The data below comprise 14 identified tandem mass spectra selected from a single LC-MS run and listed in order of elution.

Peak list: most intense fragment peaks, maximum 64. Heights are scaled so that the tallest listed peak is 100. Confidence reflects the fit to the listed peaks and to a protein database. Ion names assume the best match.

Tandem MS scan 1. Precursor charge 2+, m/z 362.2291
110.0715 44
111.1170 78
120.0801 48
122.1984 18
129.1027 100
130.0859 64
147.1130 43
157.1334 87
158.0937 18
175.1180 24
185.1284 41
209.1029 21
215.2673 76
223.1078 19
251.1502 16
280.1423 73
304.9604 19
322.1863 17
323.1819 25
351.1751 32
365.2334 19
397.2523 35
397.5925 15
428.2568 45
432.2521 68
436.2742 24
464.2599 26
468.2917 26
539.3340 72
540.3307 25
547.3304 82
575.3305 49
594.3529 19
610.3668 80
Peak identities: 147.1130 [y1] | 397.2523 [y3] | 468.2917 [y4] | 539.3340 [y5] | 610.3668 [y6] | 185.1284 [b2] | 464.2599 [b5] | 129.1027 [y1-H2O] | 130.0859 [y1-NH3] | 157.1334 [a2] | 280.1423 [int. AAH] | 322.1863 [int. AHL] | 351.1751 [int. AAAH] | 110.0715 [Imm-H]
Suggested sequence: LAAAHLK, probability 99%
Calculated mass: 722.4439 Da | Mass error: -0.4 ppm | Matched intensity: 51% | Measured neutral mass: 722.444 Da

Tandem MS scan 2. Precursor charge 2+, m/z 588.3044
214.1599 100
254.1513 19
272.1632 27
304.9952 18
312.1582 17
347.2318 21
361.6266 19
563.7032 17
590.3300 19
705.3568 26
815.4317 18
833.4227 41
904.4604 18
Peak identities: 590.3300 [y6] | 705.3568 [y7] | 833.4227 [y9] | 904.4604 [y10] | 272.1632 [b3] | 254.1513 [b3-H2O]
Suggested sequence: IGTAGADTSVGAR, probability 90%
Calculated mass: 1174.5942 Da | Mass error: +0.0 ppm | Matched intensity: 42% | Measured neutral mass: 1174.594 Da

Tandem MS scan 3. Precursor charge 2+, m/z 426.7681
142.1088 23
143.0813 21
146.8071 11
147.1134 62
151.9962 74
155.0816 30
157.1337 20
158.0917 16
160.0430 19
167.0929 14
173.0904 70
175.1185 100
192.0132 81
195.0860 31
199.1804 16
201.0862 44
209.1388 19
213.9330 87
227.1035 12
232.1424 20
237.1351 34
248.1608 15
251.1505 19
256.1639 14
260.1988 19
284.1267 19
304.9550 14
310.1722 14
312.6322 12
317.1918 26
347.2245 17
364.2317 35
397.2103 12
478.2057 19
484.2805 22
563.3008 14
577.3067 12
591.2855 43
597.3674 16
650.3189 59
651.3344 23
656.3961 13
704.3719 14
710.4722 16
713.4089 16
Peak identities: 147.1134 [y1] | 248.1608 [y2] | 347.2245 [y3] | 484.2805 [y4] | 597.3674 [y5] | 143.0813 [b2] | 256.1639 [b3]
Suggested sequence: AALIHVTK, probability 90%
Calculated mass: 851.5229 Da | Mass error: -1.5 ppm | Matched intensity: 13% | Measured neutral mass: 851.522 Da

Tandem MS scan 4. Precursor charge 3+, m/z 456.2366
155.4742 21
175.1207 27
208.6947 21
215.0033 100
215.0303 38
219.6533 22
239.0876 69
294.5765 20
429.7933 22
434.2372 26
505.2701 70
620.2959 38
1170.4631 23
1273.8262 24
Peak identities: 175.1207 [y1] | 434.2372 [y4] | 505.2701 [y5] | 620.2959 [b6]
Suggested sequence: KAAEGYLEAATSR, probability 90%
Calculated mass: 1365.6888 Da | Mass error: -0.6 ppm | Matched intensity: 31% | Organism: Mycobacterium tuberculosis | Measured neutral mass: 1365.688 Da

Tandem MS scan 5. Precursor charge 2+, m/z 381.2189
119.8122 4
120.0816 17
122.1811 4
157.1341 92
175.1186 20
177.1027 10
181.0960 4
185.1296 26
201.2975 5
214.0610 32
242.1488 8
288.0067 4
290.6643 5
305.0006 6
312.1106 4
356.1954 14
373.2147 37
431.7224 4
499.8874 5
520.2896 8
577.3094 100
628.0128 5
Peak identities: 175.1186 [y1] | 373.2147 [y3] | 520.2896 [y4] | 577.3094 [y5] | 185.1296 [b2] | 242.1488 [b3] | 356.1954 [y3-NH3] | 157.1341 [a2] | 120.0816 [Imm-F]
Suggested sequence: ALGFPTR, probability 98%
Calculated mass: 760.4232 Da | Mass error: +0.1 ppm | Matched intensity: 78% | Organism: Mycobacterium tuberculosis | Measured neutral mass: 760.423 Da

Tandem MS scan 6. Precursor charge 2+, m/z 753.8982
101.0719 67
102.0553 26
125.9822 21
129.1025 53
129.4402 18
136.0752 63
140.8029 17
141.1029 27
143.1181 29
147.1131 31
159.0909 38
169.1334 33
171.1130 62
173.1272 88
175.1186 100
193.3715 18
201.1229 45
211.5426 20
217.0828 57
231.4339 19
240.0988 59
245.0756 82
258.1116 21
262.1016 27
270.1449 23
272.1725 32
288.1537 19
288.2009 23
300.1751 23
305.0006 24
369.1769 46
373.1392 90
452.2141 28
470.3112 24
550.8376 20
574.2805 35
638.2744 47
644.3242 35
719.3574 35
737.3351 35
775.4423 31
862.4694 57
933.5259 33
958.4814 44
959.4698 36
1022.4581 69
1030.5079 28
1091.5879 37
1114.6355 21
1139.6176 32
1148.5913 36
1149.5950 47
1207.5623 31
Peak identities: 175.1186 [y1] | 288.2009 [y2] | 775.4423 [y7] | 862.4694 [y8] | 933.5259 [y9] | 1091.5879 [y11] | 1148.5913 [y12] | 171.1130 [b2] | 574.2805 [b7] | 143.1181 [a2] | 1149.5950 [y12 13C]
Suggested sequence: VASTGGTASGPVSFLR, probability 99%
Calculated mass: 1505.7838 Da | Mass error: -1.3 ppm | Matched intensity: 24% | Organism: Mycobacterium tuberculosis | Measured neutral mass: 1505.782 Da

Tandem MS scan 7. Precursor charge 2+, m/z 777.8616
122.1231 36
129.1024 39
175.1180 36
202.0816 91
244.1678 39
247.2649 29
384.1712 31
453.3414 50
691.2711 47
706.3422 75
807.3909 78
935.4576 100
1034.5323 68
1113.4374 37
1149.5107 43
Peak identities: 175.1180 [y1] | 706.3422 [y6] | 807.3909 [y7] | 935.4576 [y8] | 1034.5323 [y9] | 202.0816 [b2]
Suggested sequence: NSGFDVQTPEFSAR, probability 90%
Calculated mass: 1553.7110 Da | Mass error: -1.5 ppm | Matched intensity: 56% | Organism: Mycobacterium tuberculosis | Measured neutral mass: 1553.709 Da

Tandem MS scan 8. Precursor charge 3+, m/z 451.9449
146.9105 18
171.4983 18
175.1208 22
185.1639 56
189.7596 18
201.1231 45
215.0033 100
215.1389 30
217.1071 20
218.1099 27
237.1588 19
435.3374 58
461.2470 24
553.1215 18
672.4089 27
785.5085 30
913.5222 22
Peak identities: 175.1208 [y1] | 237.1588 [y4++] | 672.4089 [y6] | 785.5085 [y7] | 185.1639 [a2]
Suggested sequence: IVDIQLAQLGKR, probability 90%
Calculated mass: 1352.8140 Da | Mass error: -0.8 ppm | Matched intensity: 28% | Organism: Mycobacterium tuberculosis | Measured neutral mass: 1352.813 Da

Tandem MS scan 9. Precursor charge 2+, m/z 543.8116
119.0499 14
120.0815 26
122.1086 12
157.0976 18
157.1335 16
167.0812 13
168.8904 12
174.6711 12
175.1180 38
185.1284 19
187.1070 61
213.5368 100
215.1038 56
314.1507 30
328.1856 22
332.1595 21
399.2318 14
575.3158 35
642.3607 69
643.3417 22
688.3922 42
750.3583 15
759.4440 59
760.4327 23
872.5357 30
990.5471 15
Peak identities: 175.1180 [y1] | 575.3158 [y5] | 688.3922 [y6] | 759.4440 [y7] | 872.5357 [y8] | 215.1038 [b2] | 328.1856 [b3] | 399.2318 [b4] | 187.1070 [a2] | 157.1335 [int. IA-CO] | 185.1284 [int. IA]
Suggested sequence: DVIALVETAR, probability 99%
Calculated mass: 1085.6081 Da | Mass error: +0.5 ppm | Matched intensity: 49% | Organism: Mycobacterium tuberculosis | Measured neutral mass: 1085.609 Da

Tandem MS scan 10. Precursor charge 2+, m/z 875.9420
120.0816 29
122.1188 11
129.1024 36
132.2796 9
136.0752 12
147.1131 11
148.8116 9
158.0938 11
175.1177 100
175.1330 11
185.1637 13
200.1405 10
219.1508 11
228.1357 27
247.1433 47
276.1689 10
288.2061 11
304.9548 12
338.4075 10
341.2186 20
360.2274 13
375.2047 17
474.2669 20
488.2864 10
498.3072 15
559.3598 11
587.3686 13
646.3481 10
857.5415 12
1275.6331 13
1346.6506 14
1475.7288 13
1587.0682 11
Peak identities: 175.1177 [y1] | 646.3481 [y5] | 1275.6331 [y10] | 276.1689 [b2] | 1346.6506 [b11] | 1475.7288 [b12] | 158.0938 [y1-NH3] | 120.0816 [Imm-F]
Suggested sequence: KFEASWNELLQETR, probability 90%
Calculated mass: 1749.8686 Da | Mass error: +0.5 ppm | Matched intensity: 34% | Organism: Mycobacterium tuberculosis | Measured neutral mass: 1749.869 Da

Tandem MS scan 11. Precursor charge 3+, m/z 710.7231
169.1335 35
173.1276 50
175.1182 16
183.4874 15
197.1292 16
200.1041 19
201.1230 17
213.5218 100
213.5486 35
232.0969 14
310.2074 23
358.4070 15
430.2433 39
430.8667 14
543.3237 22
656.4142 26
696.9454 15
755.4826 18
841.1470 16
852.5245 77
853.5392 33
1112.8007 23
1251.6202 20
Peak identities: 175.1182 [y1] | 430.2433 [y4] | 543.3237 [y5] | 656.4142 [y6] | 755.4826 [y7] | 852.5245 [y8]
Suggested sequence: AVTDRDVSVSFTPVLIPASR, probability 90%
Calculated mass: 2129.1481 Da | Mass error: -0.3 ppm | Matched intensity: 30% | Organism: Mycobacterium tuberculosis | Measured neutral mass: 2129.147 Da

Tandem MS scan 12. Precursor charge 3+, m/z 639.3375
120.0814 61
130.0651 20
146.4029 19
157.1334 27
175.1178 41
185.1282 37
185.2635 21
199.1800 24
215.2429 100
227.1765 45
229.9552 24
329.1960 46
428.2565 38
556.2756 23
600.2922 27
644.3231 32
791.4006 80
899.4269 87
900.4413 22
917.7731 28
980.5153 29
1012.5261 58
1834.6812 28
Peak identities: 175.1178 [y1] | 329.1960 [y3] | 428.2565 [y4] | 644.3231 [y6] | 791.4006 [y7] | 600.2922 [b5] | 899.4269 [b8] | 1012.5261 [b9] | 157.1334 [int. LA-CO] | 185.1282 [int. LA] | 199.1800 [int. LI-CO] | 227.1765 [int. LI] | 120.0814 [Imm-F]
Suggested sequence: RTNNNLADLIFTDVPGR, probability 90%
Calculated mass: 1914.9912 Da | Mass error: -0.3 ppm | Matched intensity: 66% | Organism: Mycobacterium tuberculosis | Measured neutral mass: 1914.991 Da

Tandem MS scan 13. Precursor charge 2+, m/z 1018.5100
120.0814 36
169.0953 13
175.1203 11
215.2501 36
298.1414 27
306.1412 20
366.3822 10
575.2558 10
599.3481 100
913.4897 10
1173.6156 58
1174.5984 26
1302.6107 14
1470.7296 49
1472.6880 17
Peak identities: 175.1203 [y1] | 599.3481 [y5] | 913.4897 [y8] | 1302.6107 [y11] | 1470.7296 [y13] | 298.1414 [int. PAE] | 120.0814 [Imm-F]
Suggested sequence: LTFGFPAEPYQADPEVVR, probability 90%
Calculated mass: 2035.0051 Da | Mass error: +0.2 ppm | Matched intensity: 57% | Organism: Mycobacterium tuberculosis | Measured neutral mass: 2035.005 Da

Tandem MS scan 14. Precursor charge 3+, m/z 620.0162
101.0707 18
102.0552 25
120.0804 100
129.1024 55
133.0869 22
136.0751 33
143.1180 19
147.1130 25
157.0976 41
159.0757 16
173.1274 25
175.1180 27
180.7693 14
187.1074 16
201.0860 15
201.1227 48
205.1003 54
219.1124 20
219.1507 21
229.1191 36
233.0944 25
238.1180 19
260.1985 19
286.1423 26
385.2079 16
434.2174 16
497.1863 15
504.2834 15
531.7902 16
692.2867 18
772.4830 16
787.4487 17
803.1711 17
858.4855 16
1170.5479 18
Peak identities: 147.1130 [y1] | 260.1985 [y2] | 772.4830 [y8] | 229.1191 [b2] | 286.1423 [b3] | 385.2079 [b4] | 129.1024 [y1-H2O] | 201.1227 [a2] | 102.0552 [Imm-E] | 120.0804 [Imm-F]
Suggested sequence: VEGVFVEPASAASIAGLLK, probability 90%
Calculated mass: 1857.0248 Da | Mass error: +1.1 ppm | Matched intensity: 41% | Organism: Mycobacterium tuberculosis | Measured neutral mass: 1857.027 Da

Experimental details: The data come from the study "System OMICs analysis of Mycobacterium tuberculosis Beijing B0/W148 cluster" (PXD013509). This one is from Mycobacterium tuberculosis. Recorded for this sample: material: cells; medium: Middlebrook 7H9 with OADC; extract: whole-cell lysate, in-gel trypsin digest. Digestion was done with trypsin. Instrument = Q Exactive.